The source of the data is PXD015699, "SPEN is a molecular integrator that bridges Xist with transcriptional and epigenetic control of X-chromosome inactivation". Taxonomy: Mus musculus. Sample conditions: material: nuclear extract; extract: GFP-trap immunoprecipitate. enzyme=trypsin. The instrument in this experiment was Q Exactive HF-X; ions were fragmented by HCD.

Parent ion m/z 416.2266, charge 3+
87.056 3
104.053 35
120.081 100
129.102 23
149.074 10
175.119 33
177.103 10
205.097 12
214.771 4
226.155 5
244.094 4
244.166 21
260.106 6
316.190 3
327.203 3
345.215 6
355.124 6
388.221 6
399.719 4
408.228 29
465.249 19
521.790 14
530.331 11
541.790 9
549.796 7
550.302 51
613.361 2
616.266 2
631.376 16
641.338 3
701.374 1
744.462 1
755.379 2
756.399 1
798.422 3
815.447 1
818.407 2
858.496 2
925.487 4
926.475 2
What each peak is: [(175.119, "y1"), (815.447, "y7"), (408.228, "y7^2"), (465.249, "y8^2"), (521.790, "y9^2"), (550.302, "y10^2"), (205.097, "b2"), (701.374, "y6-NH3"), (798.422, "y7-NH3"), (541.790, "y10-NH3^2"), (177.103, "a2"), (641.338, "int PSKGRD"), (87.056, "imm N"), (120.081, "imm F")]
Top hit: FGLNPSKGRDR, probability 0.99
Modified residues: none | Calculated monoisotopic mass: 1245.6578 Da | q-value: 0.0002 | Protein: DNA replication licensing factor MCM5 (Mcm5, P49718) | Residues: 274-284